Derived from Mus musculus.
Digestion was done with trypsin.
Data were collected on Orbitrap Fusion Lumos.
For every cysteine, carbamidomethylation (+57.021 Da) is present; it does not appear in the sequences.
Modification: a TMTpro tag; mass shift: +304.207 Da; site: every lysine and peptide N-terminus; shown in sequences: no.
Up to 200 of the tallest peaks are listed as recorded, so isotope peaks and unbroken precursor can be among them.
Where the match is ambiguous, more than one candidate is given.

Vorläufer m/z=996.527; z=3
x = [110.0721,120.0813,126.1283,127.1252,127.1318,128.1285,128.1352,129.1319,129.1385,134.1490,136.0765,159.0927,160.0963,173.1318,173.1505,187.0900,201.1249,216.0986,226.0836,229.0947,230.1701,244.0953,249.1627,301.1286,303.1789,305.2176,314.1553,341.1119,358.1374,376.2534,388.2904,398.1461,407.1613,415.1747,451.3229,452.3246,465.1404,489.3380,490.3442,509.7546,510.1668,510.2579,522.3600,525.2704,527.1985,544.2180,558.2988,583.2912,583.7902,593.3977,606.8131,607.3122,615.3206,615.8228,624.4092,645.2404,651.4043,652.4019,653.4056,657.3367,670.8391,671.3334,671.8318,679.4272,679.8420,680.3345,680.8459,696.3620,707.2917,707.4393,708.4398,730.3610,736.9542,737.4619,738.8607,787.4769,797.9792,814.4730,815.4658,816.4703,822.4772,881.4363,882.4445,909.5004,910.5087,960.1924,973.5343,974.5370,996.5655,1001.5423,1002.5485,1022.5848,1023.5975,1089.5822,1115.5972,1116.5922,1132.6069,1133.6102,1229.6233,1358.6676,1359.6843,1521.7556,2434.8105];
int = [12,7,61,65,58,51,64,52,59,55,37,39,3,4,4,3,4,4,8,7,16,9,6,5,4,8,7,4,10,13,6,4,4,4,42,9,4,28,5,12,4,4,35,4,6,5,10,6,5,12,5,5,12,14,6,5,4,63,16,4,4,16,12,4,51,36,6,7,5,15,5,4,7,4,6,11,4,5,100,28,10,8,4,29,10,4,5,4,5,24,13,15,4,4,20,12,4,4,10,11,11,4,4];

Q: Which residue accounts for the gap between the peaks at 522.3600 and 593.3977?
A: Subtraction gives 71.0377, which matches the residue mass of alanine (A) (71.0371).

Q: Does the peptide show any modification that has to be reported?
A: None to report.

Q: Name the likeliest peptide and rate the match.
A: ALYYWNNEYIMSLISDNAAK
P(correct): 99%

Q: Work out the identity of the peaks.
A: 126.1283 is reporter ion | 127.1252 is reporter ion | 127.1318 is reporter ion | 128.1285 is reporter ion | 128.1352 is reporter ion | 129.1319 is reporter ion | 129.1385 is reporter ion | 134.1490 is reporter ion | 136.0765 is immonium Y | 159.0927 is immonium W | 160.0963 is immonium W isotope | 201.1249 is int. SL | 216.0986 is int. NE-CO | 226.0836 is int. NE-H2O | 229.0947 is int. NN | 244.0953 is int. NE | 301.1286 is int. WN | 305.2176 is intact tag | 358.1374 is int. NNE | 376.2534 is b1 | 407.1613 is int. NEY | 415.1747 is int. WNN | 451.3229 is y1 | 452.3246 is y1 isotope | 489.3380 is b2 | 490.3442 is b2 isotope | 522.3600 is y2 | 544.2180 is int. WNNE | 593.3977 is y3 | 624.4092 is a3 | 652.4019 is b3 | 653.4056 is b3 isotope | 707.4393 is y4 | 708.4398 is y4 isotope | 815.4658 is b4 | 816.4703 is b4 isotope | 909.5004 is y6 | 910.5087 is y6 isotope | 1001.5423 is b5 | 1002.5485 is b5 isotope | 1022.5848 is y7 | 1115.5972 is b6 | 1116.5922 is b6 isotope | 1229.6233 is b7 | 1358.6676 is b8

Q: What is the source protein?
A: Serine/threonine-protein phosphatase 2A 56 kDa regulatory subunit gamma isoform (Ppp2r5c, Q60996), residues 346 to 365.

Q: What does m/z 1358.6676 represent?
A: The peak at m/z 1358.6676 belongs to b8, i.e. the first 8 residues (ALYYWNNE), charge 1+.

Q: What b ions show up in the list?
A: b1, b2, b3, b4, b5, b6, b7 and b8.